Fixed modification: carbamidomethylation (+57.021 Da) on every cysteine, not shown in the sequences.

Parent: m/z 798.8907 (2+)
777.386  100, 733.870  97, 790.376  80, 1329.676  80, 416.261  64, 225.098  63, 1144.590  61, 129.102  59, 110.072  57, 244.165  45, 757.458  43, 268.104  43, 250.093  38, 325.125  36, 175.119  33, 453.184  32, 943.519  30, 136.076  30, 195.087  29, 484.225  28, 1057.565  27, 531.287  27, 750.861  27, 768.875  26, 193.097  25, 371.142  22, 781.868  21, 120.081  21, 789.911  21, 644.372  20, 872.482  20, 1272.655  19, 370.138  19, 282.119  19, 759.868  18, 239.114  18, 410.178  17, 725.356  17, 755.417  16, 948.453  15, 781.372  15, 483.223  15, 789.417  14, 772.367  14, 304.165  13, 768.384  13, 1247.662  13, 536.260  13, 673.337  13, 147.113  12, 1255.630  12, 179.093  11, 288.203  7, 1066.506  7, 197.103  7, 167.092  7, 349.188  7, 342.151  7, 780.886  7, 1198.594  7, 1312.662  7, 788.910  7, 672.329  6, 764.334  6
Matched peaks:
y1: 175.119
y2: 288.203
y3: 416.261
y4: 531.287
y5: 644.372
y6: 757.458
y7: 872.482
y8: 943.519
y9: 1057.565
y10: 1144.590
y11: 1272.655
y12: 1329.676
y13++: 733.870
b2: 268.104
b3: 325.125
b4: 453.184
y11-NH3: 1255.630
y13-NH3++: 725.356
b2-H2O: 250.093
p-NH3++: 790.376
int. HG-CO: 167.092
int. HG: 195.087
int. HGQS: 410.178
imm(H): 110.072
Assignment: [+43.0058]-SHGQSNADLIDQLR
How sure: 90%
Other possibilities: none close
PTMs: carbamylation on the N-terminus
Elemental formula: C64H105N23O25
Precursor mass error: +1.0 ppm
Share of listed intensity explained: 53%
Backbone bonds with an ion: 13 of 13
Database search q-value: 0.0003

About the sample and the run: This one is from Nematostella vectensis. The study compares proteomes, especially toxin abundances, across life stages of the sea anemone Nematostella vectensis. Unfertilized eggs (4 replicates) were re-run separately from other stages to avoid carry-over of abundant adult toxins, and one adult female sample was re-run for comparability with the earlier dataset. Proteins were subjected to digestion with trypsin. Measured on Q Exactive (HCD).